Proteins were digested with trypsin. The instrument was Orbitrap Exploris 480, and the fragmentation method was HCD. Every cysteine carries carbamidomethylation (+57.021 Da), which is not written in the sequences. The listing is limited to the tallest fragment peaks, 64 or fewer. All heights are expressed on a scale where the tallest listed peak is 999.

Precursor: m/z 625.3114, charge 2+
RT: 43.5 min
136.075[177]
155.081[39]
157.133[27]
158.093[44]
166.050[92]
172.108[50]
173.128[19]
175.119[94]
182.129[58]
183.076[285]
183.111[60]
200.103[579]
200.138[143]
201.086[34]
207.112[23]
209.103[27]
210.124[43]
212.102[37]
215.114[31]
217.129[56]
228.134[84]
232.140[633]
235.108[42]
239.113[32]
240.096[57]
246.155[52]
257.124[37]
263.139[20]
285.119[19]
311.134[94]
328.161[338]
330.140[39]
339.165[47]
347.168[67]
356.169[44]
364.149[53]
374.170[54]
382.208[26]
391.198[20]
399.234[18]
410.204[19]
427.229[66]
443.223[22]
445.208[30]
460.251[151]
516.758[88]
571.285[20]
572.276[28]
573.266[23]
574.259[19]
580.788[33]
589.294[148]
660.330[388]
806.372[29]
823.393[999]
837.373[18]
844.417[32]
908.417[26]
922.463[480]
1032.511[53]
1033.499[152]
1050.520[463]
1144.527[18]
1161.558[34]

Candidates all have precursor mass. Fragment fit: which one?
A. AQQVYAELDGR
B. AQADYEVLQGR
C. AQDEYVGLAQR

AQQVYAELDGR, labeled A. b and y ions matched to peaks: 12 for A, 4 for B and 3 for C.

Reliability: very strong, 99%
Fragment assignments: y1+ at 175.119, y2+ at 232.140, y3+ at 347.168, y4+ at 460.251, y5+ at 589.294, y6+ at 660.330, y7+ at 823.393, y8+ at 922.463, y9+ at 1050.520, b2+ at 200.103, b3+ at 328.161, b4+ at 427.229, y1-NH3+ at 158.093, y2-NH3+ at 215.114, y3-NH3+ at 330.140, y4-NH3+ at 443.223, y5-H2O+ at 571.285, y7-NH3+ at 806.372, y9-H2O+ at 1032.511, y9-NH3+ at 1033.499, y9-H2O++ at 516.758, y10-NH3+ at 1161.558, y10-H2O++ at 580.788, b2-NH3+ at 183.076, b3-NH3+ at 311.134, b4-NH3+ at 410.204, b5-NH3+ at 573.266, a2+ at 172.108, a4+ at 399.234, internal QV-CO at 200.138, internal AE at 201.086, internal YA-CO at 207.112, internal QV at 228.134, internal YA at 235.108, internal QQ at 257.124, internal VY at 263.139, internal YAE at 364.149, internal QVY at 391.198, imm. Y at 136.075